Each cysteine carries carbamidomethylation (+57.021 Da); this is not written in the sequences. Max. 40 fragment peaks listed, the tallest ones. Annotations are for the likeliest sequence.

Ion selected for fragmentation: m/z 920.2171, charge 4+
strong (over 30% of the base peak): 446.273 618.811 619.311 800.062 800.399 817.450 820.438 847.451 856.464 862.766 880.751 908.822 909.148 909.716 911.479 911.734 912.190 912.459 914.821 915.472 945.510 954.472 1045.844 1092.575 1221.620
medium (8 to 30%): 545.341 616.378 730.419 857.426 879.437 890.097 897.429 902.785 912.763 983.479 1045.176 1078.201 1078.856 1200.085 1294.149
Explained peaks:
446.273 → y4
545.341 → y5
616.378 → y6
730.419 → y7
817.450 → y8
945.510 → y9
1092.575 → y10
1221.620 → y22++
618.811 → b10++
862.766 → b22+++
954.472 → b24+++
983.479 → b25+++
1045.176 → b27+++
1078.201 → b28+++
619.311 → b10++ isotope
Interpretation: [Carbamyl]-LQPSPNRREDRPVSFYQLGSSQFQSNAVSLAR
Confidence: very low, 30%
Measured neutral mass: 3676.839 Da

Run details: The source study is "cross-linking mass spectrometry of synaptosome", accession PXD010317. Taxonomy: Mus musculus. Sample conditions: run type: fraction series; strain: C57BL/6; material: hippocampus; extract: synaptosome fraction; treatment: DSSO cross-linking; fraction: SCX fraction 18. The digestion used trypsin. Spectra were recorded on LTQ Orbitrap Elite using CID fragmentation.